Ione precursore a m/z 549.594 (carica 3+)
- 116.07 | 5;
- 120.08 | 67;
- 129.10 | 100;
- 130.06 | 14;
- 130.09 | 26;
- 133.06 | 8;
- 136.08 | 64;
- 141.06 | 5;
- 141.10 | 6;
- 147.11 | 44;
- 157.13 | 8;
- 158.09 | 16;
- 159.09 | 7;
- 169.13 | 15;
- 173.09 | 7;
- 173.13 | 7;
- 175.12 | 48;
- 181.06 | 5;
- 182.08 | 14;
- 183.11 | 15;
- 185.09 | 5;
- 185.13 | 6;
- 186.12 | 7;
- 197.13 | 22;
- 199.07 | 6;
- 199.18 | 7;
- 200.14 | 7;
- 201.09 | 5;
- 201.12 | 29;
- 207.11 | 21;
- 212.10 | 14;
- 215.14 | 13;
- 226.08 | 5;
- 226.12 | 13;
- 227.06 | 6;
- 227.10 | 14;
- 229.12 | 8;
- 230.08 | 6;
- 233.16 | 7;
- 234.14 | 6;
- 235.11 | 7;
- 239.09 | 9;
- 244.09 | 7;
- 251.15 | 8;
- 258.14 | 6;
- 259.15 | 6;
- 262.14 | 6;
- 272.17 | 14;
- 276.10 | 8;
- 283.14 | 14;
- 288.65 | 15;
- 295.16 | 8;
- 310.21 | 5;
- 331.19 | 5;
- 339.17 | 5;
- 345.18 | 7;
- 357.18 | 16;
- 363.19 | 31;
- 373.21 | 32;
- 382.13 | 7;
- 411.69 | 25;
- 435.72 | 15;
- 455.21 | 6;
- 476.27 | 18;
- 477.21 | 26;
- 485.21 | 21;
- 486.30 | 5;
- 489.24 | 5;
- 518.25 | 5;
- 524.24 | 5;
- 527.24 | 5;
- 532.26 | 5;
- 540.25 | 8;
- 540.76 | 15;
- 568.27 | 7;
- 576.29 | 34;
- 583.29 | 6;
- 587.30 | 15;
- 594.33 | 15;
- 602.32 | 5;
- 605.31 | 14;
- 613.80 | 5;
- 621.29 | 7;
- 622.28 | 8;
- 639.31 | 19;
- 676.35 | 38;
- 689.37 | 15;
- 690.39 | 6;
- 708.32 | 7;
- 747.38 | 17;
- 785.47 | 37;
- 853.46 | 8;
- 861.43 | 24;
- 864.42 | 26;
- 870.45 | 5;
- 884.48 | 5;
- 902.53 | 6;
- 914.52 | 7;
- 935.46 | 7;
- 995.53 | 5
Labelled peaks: 147.11 y1 +K | 262.14 y2 +D | 363.19 y3 +T | 476.27 y4 +I | 605.31 y5 +E | 676.35 y6 +A | 747.38 y7 +A | 861.43 y8 +N | 540.25 y10++ +AM(ox) | 244.09 b2 +QD | 357.18 b3 +L | 568.27 b5 +PN | 639.31 b6 +A | 129.10 y1-H2O | 130.09 y1-NH3 | 173.09 y3-H2O++ | 587.30 y5-H2O | 226.08 b2-H2O | 227.06 b2-NH3 | 339.17 b3-H2O | 621.29 b6-H2O | 622.28 b6-NH3 | 283.14 internal PNA
Suggested sequence: QDLPNAM(ox)NAAEITDK (0.99)
Modifications: oxidation on M7; Monoisotopic mass: 1645.7618 Da; Intensity explained: 31%; Bond coverage: 12 of 14; Measured neutral mass: 1645.760 Da; Order not fixed by the main ion series: Q1-D2, P4-N5

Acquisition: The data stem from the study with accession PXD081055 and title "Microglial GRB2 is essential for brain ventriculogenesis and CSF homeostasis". In terms of species, the sample is from Mus musculus. Experimental condition: material: whole brain; genotype: microglia-specific Grb2 knockout (Cx3cr1-Cre Grb2 fl/fl); health: hydrocephalus. Digested with trypsin. Instrument = Q Exactive Plus; fragmentation = HCD.